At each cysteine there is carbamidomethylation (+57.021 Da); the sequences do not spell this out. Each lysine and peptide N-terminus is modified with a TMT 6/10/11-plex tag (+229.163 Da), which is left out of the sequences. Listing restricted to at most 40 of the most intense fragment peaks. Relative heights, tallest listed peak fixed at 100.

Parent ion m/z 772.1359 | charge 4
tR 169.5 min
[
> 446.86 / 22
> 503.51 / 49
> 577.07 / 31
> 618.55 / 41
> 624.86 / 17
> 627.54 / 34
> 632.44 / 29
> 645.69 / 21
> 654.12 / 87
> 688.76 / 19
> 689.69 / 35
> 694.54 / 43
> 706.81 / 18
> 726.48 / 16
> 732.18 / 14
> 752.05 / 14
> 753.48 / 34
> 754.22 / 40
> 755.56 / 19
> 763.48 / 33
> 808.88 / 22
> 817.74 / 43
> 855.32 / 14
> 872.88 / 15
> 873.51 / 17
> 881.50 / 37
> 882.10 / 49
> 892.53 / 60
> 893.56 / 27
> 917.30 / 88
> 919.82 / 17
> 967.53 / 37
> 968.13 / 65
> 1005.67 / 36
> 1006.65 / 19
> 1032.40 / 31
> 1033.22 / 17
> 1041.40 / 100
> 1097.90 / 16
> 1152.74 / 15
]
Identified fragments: {"624.86": "y8(2+)", "753.48": "y10(2+)", "817.74": "y11(2+)", "881.50": "y12(2+)", "917.30": "y13(2+)", "967.53": "y14(2+)", "645.69": "y14(3+)", "1041.40": "y15(2+)", "694.54": "y15(3+)", "1097.90": "y16(2+)", "732.18": "y16(3+)", "632.44": "b4", "763.48": "b5", "892.53": "b6", "446.86": "b6(2+)", "1005.67": "b7", "1152.74": "b8", "855.32": "b13(2+)", "919.82": "b14(2+)", "893.56": "b6 M+1", "1006.65": "b7 M+1"}
Proposed peptide: LM[+15.9949]AAMEIFTAQQQEDIKDEDER (prob. 90%); or LMAAM[+15.9949]EIFTAQQQEDIKDEDER (prob. 10%)
Modifications: oxidation on M2
Calculated monoisotopic mass: 3084.5149 Da
Error: -0.1 ppm
Protein: FAS-associated factor 1 (FAF1, Q9UNN5)
Position in protein: 480-501

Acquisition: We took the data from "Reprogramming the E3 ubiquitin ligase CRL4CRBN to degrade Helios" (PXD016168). Sample organism: Homo sapiens. Recorded for this sample: run type: fraction series; strain: Jurkat; material: cells; health: T-cell acute lymphoblastic leukemia cell line; time: 4 hours; tmt channels: vehicle (DMSO) x3, ALV1 1 µM, ALV2 1 µM; fraction: 17. Proteins were digested with trypsin. Run on Orbitrap Fusion Lumos, fragmented with CID. MS2 resolution: low (0.5 m/z tolerance).